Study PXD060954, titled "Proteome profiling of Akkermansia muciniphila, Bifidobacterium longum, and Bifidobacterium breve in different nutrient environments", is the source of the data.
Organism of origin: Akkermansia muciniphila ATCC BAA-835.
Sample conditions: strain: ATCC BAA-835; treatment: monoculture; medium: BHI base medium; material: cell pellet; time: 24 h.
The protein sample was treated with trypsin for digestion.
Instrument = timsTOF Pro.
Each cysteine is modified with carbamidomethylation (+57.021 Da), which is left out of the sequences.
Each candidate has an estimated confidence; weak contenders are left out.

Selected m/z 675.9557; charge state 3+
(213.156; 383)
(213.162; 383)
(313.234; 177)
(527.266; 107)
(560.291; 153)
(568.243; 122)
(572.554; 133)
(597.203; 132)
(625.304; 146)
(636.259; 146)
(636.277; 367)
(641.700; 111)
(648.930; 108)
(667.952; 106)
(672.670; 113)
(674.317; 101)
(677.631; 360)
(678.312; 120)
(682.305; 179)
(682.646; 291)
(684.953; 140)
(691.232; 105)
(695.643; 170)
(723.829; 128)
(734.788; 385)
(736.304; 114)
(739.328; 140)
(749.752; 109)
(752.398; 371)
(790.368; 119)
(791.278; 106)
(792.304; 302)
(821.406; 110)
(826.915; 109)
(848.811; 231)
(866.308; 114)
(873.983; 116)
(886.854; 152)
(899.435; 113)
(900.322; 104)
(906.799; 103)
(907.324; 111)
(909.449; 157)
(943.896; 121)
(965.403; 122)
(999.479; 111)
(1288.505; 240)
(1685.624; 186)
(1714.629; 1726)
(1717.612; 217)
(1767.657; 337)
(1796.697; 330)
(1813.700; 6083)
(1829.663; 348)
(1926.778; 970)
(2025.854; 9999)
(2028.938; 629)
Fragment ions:
y6+ 636.277
y13++ 734.788
y14++ +D 792.304
y15+ +M 1714.629
y16+ +V 1813.700
y17+ +L 1926.778
b2+ +VL 213.162
y15-H2O++ 848.811
y16-NH3+ 1796.697
p+ 2025.854
First choice: VLVMDTEVYSNTGGQCSK + a calcium ion in place of two protons (+37.947 Da) (site open)
Probability: 0.40
Precursor neutral mass: 2024.845 Da